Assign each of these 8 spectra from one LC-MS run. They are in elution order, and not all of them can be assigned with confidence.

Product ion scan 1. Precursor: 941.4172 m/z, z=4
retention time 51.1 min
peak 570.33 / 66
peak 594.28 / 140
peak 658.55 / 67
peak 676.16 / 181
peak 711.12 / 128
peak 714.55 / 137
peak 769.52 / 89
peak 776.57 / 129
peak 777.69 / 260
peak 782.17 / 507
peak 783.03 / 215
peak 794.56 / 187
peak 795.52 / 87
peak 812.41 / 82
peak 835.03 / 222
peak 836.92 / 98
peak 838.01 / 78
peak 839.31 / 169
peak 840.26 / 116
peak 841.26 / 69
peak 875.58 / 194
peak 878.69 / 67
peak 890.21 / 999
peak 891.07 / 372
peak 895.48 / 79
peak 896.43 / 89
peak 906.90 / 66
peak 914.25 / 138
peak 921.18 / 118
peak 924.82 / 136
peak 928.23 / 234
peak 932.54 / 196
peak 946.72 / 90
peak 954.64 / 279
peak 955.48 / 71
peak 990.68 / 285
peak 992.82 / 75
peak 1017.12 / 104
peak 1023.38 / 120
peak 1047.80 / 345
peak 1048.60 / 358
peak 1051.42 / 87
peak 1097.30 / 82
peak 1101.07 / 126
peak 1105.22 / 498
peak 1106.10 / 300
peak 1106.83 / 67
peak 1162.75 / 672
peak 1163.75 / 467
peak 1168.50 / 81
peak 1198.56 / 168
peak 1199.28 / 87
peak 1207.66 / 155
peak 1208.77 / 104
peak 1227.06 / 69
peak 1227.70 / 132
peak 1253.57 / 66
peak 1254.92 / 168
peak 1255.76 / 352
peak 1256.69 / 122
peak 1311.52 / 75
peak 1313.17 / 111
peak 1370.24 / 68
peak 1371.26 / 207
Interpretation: ASAGHAVSITQDDGGADDWETDPDFVN[+0.9840]DVSEKEQR, 45%; ASAGHAVSITQDDGGADDWETDPDFVNDVSEKEQR as its M+1 isotope, 15%; other, 40%
Deamidation and a 13C precursor both add about 1 Da.
Marked peaks (first sequence): y(6) (776.57); y(7) (875.58); y(8) (990.68); y(17)^2 (1047.80); y(19)^2 (1162.75); y(20)^2 (1198.56); y(21)^2 (1227.06); y(22)^2 (1255.76); y(23)^2 (1313.17); y(24)^3 (914.25); b(7) (594.28); b(9) (794.56); b(10) (895.48); b(13) (1253.57); b(17)^2 (777.69); b(18)^2 (835.03); b(19)^2 (928.23); b(20)^2 (992.82); b(9) isotope (795.52)

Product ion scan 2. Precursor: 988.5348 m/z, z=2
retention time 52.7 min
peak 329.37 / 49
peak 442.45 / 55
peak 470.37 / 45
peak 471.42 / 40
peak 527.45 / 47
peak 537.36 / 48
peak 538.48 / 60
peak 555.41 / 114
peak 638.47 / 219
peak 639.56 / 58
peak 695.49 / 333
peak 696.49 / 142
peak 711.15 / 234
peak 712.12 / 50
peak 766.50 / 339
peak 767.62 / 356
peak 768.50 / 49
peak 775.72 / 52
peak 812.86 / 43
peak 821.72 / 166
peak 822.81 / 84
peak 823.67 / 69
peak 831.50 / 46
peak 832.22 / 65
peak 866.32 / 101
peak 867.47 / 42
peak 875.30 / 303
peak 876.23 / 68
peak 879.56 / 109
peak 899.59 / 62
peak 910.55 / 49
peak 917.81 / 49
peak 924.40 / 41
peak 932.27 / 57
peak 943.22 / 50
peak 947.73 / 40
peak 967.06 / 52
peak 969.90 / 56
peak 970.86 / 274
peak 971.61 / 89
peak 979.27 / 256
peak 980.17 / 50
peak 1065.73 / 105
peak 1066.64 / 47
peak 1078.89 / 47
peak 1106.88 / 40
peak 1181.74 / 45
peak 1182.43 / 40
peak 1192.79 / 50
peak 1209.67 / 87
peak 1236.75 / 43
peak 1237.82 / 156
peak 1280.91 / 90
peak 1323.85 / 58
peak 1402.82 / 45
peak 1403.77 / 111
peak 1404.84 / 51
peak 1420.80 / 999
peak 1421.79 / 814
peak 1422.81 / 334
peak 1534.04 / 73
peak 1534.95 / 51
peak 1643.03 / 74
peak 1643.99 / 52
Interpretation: LLSQLPSGNWIAGPAHTGR as its M+1 isotope, 99%
Order not fixed by the main ion series: G8-N9, P14-A15, T17-R19
Marked peaks: y(4) (470.37); y(6) (638.47); y(7) (695.49); y(8) (766.50); y(9) (879.56); y(10) (1065.73); y(12) (1236.75); y(13) (1323.85); y(14) (1420.80); y(14)^2 (711.15); y(15) (1534.04); y(15)^2 (767.62); y(16)^2 (831.50); y(17)^2 (875.30); b(4) (442.45); b(5) (555.41); b(9) (910.55); b(11) (1209.67); b(12) (1280.91); b(16) (1643.03); y(14)-H2O (1402.82); y(14)-NH3 (1403.77); y(17)-H2O^2 (866.32); b(5)-H2O (537.36); b(5)-NH3 (538.48); b(11)-NH3 (1192.79); a(5) (527.45); a(11) (1181.74); prec-H2O^2 (979.27); y(6) isotope (639.56); y(7) isotope (696.49); y(10) isotope (1066.64); y(14)-NH3 isotope (1404.84); y(14) isotope (1421.79); y(15) isotope (1534.95)

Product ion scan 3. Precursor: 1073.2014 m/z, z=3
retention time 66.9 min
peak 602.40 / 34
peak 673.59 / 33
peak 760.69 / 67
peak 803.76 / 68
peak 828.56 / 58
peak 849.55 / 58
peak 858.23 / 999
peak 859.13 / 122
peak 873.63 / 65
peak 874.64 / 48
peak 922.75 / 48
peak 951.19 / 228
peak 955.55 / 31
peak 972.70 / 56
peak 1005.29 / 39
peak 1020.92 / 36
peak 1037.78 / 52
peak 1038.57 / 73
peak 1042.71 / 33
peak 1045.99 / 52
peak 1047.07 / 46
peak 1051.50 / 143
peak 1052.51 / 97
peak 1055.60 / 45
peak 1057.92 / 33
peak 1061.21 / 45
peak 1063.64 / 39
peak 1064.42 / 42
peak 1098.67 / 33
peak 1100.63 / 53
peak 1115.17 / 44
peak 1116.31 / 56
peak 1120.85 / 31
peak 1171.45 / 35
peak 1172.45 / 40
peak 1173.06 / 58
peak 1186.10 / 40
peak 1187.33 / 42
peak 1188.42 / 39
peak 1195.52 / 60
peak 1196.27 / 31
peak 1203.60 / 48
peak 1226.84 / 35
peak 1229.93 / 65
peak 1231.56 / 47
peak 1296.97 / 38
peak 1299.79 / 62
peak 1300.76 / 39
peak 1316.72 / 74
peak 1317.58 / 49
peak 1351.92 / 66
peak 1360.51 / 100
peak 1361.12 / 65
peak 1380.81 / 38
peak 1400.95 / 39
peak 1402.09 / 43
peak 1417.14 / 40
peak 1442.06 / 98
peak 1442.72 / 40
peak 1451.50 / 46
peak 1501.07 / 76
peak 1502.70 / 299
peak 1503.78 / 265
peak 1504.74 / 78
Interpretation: ANQAIQMAC[+57.0215]QSLGEPGC[+57.0215]TQ[+0.9840]AQVLSAATIVAK, 65%; ANQAIQMAC[+57.0215]QSLGEPGC[+57.0215]TQAQVLSAATIVAK as its M+1 isotope, 15%; ANQAIQMAC[+57.0215]QSLGEPGC[+57.0215]TQAQ[+0.9840]VLSAATIVAK, 5%; other, 15%
Marked peaks (first sequence): y(7) (673.59); y(9) (873.63); y(10) (972.70); y(17)^2 (858.23); y(21)^2 (1051.50); y(26)^2 (1360.51); b(8) (828.56); b(11) (1203.60); b(12) (1316.72); b(14) (1502.70); b(22)^2 (1173.06); b(28)-H2O^2 (1442.06); b(12) isotope (1317.58); b(14) isotope (1503.78)

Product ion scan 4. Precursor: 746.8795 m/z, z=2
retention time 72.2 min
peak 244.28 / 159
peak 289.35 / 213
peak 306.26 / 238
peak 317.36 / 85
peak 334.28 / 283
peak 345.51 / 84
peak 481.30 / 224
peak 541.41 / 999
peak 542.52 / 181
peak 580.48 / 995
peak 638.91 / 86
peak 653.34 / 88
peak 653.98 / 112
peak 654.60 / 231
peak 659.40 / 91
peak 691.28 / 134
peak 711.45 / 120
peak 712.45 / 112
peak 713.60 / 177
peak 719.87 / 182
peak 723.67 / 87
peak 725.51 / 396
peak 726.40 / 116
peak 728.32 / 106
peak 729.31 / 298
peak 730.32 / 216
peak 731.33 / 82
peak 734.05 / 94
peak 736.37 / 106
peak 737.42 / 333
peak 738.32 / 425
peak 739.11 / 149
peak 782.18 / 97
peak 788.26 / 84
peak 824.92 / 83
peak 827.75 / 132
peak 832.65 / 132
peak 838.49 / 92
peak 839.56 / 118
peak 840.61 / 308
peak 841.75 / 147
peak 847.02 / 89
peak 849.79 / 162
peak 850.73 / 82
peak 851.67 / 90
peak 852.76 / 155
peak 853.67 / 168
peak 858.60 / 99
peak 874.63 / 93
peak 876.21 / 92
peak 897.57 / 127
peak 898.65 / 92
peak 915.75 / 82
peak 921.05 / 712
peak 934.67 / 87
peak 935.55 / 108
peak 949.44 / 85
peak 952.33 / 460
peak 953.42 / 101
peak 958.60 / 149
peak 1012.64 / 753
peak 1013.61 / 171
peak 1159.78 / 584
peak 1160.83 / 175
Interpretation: WFFN[+0.9840]GDALPVAVR, 98%
Order not fixed by the main ion series: P9-R13
Marked peaks: y(5) (541.41); y(6) (654.60); y(7) (725.51); y(8) (840.61); y(9) (897.57); y(10) (1012.64); y(11) (1159.78); y(11)^2 (580.48); y(12)^2 (653.98); b(2) (334.28); b(3) (481.30); b(5) (653.34); b(7) (839.56); b(8)-NH3 (935.55); a(2) (306.26); prec-H2O^2 (738.32); y(5) isotope (542.52); y(7) isotope (726.40); y(8) isotope (841.75); y(9) isotope (898.65); y(10) isotope (1013.61); y(11) isotope (1160.83)

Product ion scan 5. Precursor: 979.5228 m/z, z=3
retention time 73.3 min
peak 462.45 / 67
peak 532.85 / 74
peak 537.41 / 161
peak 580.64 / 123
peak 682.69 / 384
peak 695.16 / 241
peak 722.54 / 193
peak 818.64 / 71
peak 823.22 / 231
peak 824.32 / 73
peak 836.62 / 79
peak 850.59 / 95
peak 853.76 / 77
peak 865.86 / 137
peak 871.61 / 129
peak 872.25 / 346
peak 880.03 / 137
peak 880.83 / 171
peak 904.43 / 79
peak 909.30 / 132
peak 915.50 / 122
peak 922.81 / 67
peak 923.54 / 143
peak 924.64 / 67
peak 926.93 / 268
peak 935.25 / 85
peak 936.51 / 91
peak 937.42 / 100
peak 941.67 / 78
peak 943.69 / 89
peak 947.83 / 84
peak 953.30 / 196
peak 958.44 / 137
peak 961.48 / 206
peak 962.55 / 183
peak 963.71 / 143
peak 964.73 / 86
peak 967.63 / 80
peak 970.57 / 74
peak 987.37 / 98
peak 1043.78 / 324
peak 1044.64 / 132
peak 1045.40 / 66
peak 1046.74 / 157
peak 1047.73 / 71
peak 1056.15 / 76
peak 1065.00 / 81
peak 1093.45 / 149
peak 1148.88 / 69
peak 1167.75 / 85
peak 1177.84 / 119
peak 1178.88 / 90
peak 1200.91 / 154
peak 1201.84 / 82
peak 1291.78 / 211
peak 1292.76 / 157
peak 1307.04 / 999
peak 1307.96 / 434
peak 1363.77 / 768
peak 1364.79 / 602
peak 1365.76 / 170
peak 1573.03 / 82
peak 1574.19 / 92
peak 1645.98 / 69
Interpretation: LPIPDSQVLTINPALPVEDAAEDYARK as its M+1 isotope, 70%; other, 30%
Marked peaks: y(4) (537.41); y(8) (923.54); y(8)^2 (462.45); y(10) (1167.75); y(12) (1363.77); y(12)^2 (682.69); y(15)^2 (823.22); y(16)^2 (880.03); y(17)^2 (936.51); y(18)^2 (987.37); y(19)^2 (1043.78); y(20)^2 (1093.45); y(22)^2 (1200.91); y(24)^2 (1307.04); y(25)^3 (909.30); b(8) (850.59); b(10)^2 (532.85); b(11) (1177.84); b(12) (1291.78); b(13)^2 (695.16); b(15) (1573.03); b(10)-H2O (1046.74); y(8) isotope (924.64); b(11) isotope (1178.88); b(12) isotope (1292.76); y(12) isotope (1364.79); b(15) isotope (1574.19)

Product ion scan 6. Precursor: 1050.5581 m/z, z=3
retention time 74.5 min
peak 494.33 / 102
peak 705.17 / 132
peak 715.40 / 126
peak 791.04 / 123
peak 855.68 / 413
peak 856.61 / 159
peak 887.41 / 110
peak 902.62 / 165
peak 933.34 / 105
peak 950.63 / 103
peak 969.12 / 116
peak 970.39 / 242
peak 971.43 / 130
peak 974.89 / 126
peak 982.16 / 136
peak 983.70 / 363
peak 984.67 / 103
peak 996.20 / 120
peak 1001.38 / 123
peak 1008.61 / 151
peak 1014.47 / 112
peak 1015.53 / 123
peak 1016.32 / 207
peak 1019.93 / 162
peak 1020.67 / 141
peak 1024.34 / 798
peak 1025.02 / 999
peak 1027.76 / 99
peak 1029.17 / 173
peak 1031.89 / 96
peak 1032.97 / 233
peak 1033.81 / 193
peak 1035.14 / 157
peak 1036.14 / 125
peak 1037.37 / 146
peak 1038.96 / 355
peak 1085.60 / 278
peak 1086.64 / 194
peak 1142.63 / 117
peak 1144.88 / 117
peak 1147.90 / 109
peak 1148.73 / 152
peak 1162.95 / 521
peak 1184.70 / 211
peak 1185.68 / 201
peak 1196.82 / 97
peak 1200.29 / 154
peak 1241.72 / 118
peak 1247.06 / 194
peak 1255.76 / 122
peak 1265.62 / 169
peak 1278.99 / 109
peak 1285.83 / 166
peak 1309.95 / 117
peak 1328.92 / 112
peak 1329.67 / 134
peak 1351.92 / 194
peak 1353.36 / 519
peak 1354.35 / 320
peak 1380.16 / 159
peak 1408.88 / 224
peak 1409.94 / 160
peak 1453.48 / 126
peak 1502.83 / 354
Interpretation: NIILE[+57.0215]EGKEILVGDVGQTVDDPYTTFVK, 20%; [+57.0215]-NIILEEGKEILVGDVGQTVDDPYTTFVK, 10%; other, 70%
Too few site-determining ions to place the modification firmly.
Marked peaks (first sequence): y(4) (494.33); y(7) (855.68); y(8) (970.39); y(9) (1085.60); y(10) (1184.70); y(11) (1285.83); y(21)^2 (1162.95); y(23)^2 (1255.76); b(11) (1309.95); b(12) (1408.88); b(12)^2 (705.17); b(14)^2 (791.04); b(17)^2 (933.34); b(18)^2 (983.70); b(24)^2 (1328.92); b(19)-H2O^2 (1024.34); b(10) or b(22)^2 (1196.82); y(7) isotope (856.61); y(8) isotope (971.43); y(9) isotope (1086.64); b(12) isotope (1409.94)

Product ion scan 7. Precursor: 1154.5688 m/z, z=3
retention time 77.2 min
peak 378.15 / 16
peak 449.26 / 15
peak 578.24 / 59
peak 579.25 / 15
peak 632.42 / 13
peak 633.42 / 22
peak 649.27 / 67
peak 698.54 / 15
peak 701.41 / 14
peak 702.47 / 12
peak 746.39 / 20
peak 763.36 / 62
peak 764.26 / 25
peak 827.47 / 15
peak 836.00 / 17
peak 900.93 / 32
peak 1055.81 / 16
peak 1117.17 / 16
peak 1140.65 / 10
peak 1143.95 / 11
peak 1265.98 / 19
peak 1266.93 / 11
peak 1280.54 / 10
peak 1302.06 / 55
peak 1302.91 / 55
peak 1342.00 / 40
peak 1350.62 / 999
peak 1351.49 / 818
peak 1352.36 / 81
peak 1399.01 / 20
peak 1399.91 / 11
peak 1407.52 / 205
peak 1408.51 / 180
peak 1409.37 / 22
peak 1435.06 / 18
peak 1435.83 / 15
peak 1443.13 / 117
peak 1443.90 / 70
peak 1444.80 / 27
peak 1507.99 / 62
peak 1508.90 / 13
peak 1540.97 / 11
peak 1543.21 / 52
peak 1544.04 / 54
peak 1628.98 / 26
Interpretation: [+57.0215]-C[+57.0215]C[+57.0215]AEANPPAC[+57.0215]YGTVLAEFQPLVEEPKNLVK, 40%; other, 60%
Marked peaks: y(11)^2 (633.42); y(23)^2 (1302.06); y(24)^2 (1350.62); y(24)^3 (900.93); y(25)^2 (1407.52); y(26)^2 (1443.13); b(4) (578.24); b(5) (649.27); b(6) (763.36); b(4) isotope (579.25); b(6) isotope (764.26)

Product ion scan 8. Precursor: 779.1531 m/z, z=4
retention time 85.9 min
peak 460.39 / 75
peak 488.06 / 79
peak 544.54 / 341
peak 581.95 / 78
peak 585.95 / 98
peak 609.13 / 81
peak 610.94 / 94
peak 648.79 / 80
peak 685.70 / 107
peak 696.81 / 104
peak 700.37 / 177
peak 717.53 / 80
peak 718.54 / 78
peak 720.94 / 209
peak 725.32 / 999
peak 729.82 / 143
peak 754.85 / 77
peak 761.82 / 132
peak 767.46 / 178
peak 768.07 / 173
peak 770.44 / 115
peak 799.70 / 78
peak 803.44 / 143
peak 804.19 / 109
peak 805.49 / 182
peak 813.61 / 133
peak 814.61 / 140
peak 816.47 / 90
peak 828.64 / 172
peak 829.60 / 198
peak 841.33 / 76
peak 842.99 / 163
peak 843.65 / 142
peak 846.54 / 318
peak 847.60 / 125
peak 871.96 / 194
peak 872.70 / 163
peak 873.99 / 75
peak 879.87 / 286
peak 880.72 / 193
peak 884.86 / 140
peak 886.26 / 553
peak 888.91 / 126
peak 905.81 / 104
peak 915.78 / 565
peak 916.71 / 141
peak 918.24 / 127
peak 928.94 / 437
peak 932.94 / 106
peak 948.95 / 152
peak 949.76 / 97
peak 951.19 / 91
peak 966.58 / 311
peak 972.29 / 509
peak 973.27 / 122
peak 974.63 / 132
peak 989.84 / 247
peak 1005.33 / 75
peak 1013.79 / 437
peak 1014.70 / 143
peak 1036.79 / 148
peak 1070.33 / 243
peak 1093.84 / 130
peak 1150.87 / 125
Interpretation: SELKELIN[+0.9840]NELSHFLEEIKEQEVVDK, 45%; SELKELINN[+0.9840]ELSHFLEEIKEQEVVDK, 35%; SELKELINNELSHFLEEIKEQEVVDK as its M+1 isotope, 5%
Marked peaks (first sequence): y(4) (460.39); y(6) (717.53); y(7) (846.54); y(8) (974.63); y(8)^2 (488.06); y(9)^2 (544.54); y(10)^2 (609.13); y(13)^2 (803.44); y(14)^2 (871.96); y(14)^3 (581.95); y(15)^2 (915.78); y(16)^2 (972.29); y(17)^2 (1036.79); y(18)^2 (1093.84); y(22)^3 (886.26); y(23)^3 (928.94); y(24)^3 (966.58); b(7) (813.61); b(13)^2 (754.85); b(17)-H2O^2 (1005.33); b(6) or y(6)-NH3 (700.37); y(7) isotope (847.60)

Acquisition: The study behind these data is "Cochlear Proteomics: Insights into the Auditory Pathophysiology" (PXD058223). The sample was taken from Mus musculus. Sample conditions: strain: BALB/c; material: cochlea. The digestion used trypsin. Fragmentation was carried out by CID, with LTQ Orbitrap Velos as the instrument. Fragment tolerance: 0.5 m/z.